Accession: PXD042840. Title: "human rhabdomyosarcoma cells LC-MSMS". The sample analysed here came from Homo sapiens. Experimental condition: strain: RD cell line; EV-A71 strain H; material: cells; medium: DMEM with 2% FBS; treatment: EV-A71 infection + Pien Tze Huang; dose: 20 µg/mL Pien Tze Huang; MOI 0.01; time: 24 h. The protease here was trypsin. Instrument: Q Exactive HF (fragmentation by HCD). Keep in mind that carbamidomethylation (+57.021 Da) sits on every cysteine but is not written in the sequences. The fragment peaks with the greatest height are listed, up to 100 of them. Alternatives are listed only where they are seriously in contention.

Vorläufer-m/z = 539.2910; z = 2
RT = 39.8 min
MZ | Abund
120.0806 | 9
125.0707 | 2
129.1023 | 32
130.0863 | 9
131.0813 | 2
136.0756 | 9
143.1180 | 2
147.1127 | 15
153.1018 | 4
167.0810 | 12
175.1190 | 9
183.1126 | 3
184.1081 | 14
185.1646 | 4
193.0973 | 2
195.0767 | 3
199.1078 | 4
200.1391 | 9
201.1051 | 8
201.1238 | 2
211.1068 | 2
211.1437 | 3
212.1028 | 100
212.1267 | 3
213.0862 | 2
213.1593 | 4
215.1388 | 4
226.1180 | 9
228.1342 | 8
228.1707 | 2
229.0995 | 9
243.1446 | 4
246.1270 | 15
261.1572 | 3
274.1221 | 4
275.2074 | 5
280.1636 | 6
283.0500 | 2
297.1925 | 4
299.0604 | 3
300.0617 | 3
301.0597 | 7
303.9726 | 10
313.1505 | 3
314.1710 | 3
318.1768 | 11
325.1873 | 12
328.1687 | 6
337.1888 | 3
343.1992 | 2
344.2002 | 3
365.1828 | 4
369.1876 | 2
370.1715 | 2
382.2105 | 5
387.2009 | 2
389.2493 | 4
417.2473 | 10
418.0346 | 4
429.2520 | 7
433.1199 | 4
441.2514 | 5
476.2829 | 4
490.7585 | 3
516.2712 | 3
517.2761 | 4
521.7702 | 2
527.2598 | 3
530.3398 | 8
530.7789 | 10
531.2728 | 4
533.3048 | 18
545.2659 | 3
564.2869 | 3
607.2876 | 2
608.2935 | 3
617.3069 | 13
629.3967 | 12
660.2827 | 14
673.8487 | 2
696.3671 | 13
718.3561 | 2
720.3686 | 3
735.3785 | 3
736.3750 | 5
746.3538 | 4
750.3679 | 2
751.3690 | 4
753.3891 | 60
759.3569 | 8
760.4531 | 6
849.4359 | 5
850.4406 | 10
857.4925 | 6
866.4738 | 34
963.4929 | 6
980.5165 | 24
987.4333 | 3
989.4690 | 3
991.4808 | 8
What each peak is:
147.1127: y1 +K
275.2074: y2 +K
389.2493: y3 +N
476.2829: y4 +S
533.3048: y5 +G
696.3671: y6 +Y
753.3891: y7 +G
866.4738: y8 +I
980.5165: y9 +N
490.7585: y9^2+
212.1028: b2 +PN
325.1873: b3 +I
382.2105: b4 +G
545.2659: b5 +Y
129.1023: y1-18
130.0863: y1-17
735.3785: y7-18
963.4929: y9-17
195.0767: b2-17
365.1828: b4-17
527.2598: b5-18
184.1081: a2
297.1925: a3
517.2761: a5
530.7789: prec-17^2+
200.1391: internal-NI-28
228.1342: internal-NI
243.1446: internal-NK
387.2009: internal-GSNK
136.0756: imm. Y
Candidate peptides:
  PNIGYGSNKK | 99%
Mods: none | Molecular formula: C47H76N14O15 | Error: +5.6 ppm | Bonds covered: 9 of 9 | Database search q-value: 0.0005 | Protein: Large ribosomal subunit protein eL32 (RPL32, P62910) | Position in protein: 56-65 | Specificity: one end was not made by the enzyme | Order not shown by the fragments: none